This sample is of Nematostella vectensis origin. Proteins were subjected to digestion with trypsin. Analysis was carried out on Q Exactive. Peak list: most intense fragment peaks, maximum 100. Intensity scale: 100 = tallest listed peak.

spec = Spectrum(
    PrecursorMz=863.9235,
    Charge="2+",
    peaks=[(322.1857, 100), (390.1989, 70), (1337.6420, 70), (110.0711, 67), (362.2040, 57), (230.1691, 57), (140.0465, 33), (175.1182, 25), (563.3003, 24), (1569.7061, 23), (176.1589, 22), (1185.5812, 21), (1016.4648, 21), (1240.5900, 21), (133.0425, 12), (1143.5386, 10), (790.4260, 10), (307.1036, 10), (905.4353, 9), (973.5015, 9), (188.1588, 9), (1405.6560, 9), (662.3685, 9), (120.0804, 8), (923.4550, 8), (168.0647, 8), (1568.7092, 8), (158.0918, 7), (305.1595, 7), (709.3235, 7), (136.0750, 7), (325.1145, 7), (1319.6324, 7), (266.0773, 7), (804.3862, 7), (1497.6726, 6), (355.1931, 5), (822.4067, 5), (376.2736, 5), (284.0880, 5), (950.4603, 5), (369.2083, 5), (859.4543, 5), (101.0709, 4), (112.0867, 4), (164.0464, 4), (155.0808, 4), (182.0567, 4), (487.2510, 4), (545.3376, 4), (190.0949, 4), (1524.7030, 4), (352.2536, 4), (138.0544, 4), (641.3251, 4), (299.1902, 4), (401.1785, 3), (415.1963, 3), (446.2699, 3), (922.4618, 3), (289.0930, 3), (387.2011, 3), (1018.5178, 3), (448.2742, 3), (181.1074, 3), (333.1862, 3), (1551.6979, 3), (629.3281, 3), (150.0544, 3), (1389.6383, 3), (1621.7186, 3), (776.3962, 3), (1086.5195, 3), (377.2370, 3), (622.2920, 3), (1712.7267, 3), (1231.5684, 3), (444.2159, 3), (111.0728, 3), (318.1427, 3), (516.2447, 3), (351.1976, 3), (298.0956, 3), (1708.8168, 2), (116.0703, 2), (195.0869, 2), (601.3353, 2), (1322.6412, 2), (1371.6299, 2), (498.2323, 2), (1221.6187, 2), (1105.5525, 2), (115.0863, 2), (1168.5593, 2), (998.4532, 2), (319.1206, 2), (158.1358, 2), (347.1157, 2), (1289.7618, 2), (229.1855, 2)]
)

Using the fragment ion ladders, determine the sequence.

The precursor is at m/z 863.9235, its charge is 2+, and its neutral mass is 1725.832 Da.

y ions read from the C-terminal end; the starting point is water plus a proton (19.018):
y1 175.1182: +156.1004 = R
y2 322.1857: +147.0675 = F
y(n) 622.2920: +300.1063 = a gap consistent with H + Y, or N + W
y(n) 709.3235: +87.0315 = S
y(n) 822.4067: +113.0832 = L/I
y(n) 923.4550: +101.0483 = T
y(n) 1086.5195: +163.0645 = Y
y(n) 1143.5386: +57.0191 = G
y(n) 1240.5900: +97.0514 = P
y(n) 1337.6420: +97.0520 = P
Between the last y ion and the whole peptide (MH+): 389.20 = C(+57.02) with the terminal +229.16

b series from the N-terminal end, starting value H+ (1.007):
b1 390.1989: +389.1916 = C(+57.02) with the terminal +229.16
b2 487.2510: +97.0521 = P
b4 641.3251: +154.0741 = a gap consistent with G + P
b5 804.3862: +163.0611 = Y
b6 905.4353: +101.0491 = T
b7 1018.5178: +113.0825 = L/I
b8 1105.5525: +87.0347 = S
b(n) 1405.6560: +300.1035 = a gap consistent with H + Y, or N + W
(MH+ - H2O) less the final b ion: 303.17 = a gap consistent with F + R

These steps get as far as [TMT6plex]-C[Carbamidomethyl]PPGYTLS(300.1035 Da)FR, leaving the gaps open. Leu and Ile weigh the same, so both are written L.

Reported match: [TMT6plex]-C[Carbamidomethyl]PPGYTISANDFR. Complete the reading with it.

AND weighs 300.107, for the gap of 300.1035.
Its calculated mass is 1725.835 Da, and the precursor gives 1725.832.

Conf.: 99%
Peak labels: 175.1182 y1 | 322.1857 y2 | 622.2920 y5 | 709.3235 y6 | 822.4067 y7 | 923.4550 y8 | 1086.5195 y9 | 1143.5386 y10 | 1240.5900 y11 | 1337.6420 y12 | 390.1989 b1 | 487.2510 b2 | 641.3251 b4 | 804.3862 b5 | 905.4353 b6 | 1018.5178 b7 | 1105.5525 b8 | 1405.6560 b11 | 158.0918 y1-NH3 | 305.1595 y2-NH3 | 1319.6324 y12-H2O | 362.2040 a1 | 776.3962 a5 | 155.0808 int PG | 318.1427 int PGY | 415.1963 int PPGY | 516.2447 int PPGYT | 629.3281 int PPGYTI | 112.0867 imm R-NH3 | 120.0804 imm F | 133.0425 imm C(cam) | 136.0750 imm Y | 230.1691 tag ion